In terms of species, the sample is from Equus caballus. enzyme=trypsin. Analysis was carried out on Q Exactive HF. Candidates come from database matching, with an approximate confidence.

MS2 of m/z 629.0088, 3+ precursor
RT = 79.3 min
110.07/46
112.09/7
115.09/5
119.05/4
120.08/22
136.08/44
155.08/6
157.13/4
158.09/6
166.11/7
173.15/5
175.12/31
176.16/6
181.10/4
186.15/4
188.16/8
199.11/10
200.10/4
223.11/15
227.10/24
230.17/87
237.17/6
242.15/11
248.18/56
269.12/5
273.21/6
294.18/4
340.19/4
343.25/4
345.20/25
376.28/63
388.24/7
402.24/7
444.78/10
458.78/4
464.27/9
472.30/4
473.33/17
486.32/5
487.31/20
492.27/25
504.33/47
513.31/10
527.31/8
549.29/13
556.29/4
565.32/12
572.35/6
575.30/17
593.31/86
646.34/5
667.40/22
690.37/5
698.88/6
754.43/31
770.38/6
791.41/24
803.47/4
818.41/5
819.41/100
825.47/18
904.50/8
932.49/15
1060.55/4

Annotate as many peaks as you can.
  376.28 y1
  504.33 y2
  667.40 y3
  754.43 y4
  825.47 y5
  345.20 b1
  492.27 b2
  593.31 b3
  690.37 b4
  819.41 b5
  932.49 b6
  1060.55 b7
  486.32 y2-H2O
  487.31 y2-NH3
  575.30 b3-H2O
  464.27 a2
  565.32 a3
  791.41 a5
  904.50 a6
  181.10 internal-TP-H2O
  199.11 internal-TP
  200.10 internal-QA
  227.10 internal-PE
  242.15 internal-LQ
  340.19 internal-PEL
  120.08 immonium F
  136.08 immonium Y
  230.17 cleaved tag

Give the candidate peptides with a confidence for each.
(+229.16)-DFTPELQASYQK(+229.16) 99%